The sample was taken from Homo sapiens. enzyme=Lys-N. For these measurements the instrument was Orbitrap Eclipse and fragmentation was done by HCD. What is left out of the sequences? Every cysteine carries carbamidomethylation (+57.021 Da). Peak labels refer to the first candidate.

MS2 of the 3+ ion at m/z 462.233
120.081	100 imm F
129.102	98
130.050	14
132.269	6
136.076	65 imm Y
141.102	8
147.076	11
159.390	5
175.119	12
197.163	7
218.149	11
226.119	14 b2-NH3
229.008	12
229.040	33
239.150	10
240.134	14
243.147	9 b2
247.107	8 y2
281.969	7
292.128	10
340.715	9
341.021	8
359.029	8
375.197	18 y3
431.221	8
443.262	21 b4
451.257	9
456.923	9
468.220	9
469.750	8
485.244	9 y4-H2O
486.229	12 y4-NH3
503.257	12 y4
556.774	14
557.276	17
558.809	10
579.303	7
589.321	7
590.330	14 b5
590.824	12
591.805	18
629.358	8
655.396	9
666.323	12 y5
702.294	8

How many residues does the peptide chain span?
Its length is 11 residues.

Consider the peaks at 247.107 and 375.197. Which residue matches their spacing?
The distance between the peaks is 128.090, which fits the residue mass of lysine (K), 128.095.

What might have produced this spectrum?
KNSLFEYQKNN
Est. probability: 0.99
Other candidates: nothing close

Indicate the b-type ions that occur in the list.
b2, b4 and b5.

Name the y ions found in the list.
y2, y3, y4 and y5.